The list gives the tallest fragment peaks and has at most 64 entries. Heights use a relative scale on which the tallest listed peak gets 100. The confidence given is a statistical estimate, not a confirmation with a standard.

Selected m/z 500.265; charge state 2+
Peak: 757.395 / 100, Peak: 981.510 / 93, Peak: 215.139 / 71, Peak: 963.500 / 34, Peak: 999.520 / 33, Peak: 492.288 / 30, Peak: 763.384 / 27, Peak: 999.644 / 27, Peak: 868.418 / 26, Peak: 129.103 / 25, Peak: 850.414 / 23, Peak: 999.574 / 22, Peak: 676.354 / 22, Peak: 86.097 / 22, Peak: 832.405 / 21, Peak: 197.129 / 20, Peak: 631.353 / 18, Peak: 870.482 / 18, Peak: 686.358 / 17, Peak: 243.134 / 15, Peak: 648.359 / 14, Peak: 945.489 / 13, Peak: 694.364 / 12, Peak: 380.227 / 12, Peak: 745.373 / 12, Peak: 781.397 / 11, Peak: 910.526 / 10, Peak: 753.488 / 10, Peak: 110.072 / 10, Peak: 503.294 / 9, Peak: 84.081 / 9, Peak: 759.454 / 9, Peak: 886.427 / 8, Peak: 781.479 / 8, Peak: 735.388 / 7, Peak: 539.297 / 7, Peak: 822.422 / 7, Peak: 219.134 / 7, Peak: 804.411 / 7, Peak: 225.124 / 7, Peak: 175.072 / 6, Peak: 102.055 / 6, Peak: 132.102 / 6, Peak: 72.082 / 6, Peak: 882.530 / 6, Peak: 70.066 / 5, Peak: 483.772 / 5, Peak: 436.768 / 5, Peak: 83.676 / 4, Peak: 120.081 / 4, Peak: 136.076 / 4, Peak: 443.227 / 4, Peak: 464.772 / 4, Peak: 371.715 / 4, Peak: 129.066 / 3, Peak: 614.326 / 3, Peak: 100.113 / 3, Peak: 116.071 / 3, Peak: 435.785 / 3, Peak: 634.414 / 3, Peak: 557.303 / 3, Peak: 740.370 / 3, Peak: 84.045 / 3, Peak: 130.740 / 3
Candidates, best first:
1) EIASRHSSL [99%]
Mods: none
Chemical formula: C41H70N14O15
Monoisotopic mass: 998.5145 Da
Intensity explained: 45%
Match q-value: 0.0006
Protein match: Membrane-bound glycerophospholipid O-acyltransferase 2 (MBOAT2, Q6ZWT7)
Position in protein: 510-518
Protein's organism: Homo sapiens
Ions assigned: imm E-H2O 84.045, imm L/I 86.097, a1 102.055, imm H 110.072, y1 132.102, internal-SS 175.072, a2 215.139, y2 219.134, b2-H2O 225.124, b2 243.134, y4 443.227, b5-H2O 539.297, b5 557.303, b6-H2O 676.354, y6 686.358, b6 694.364, y7-NH3 740.370, y7 757.395, b7-H2O 763.384, b7 781.397, b8-H2O 850.414, y8 870.482, precursor 999.520

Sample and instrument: The sample was obtained from Homo sapiens. Experimental condition: material: lung tumor tissue; clinical group: non-small cell lung carcinoma; extract: MHC class I immunoprecipitation (W6/32), eluted peptides. The samples were not digested with a protease. Acquired on orbitrap.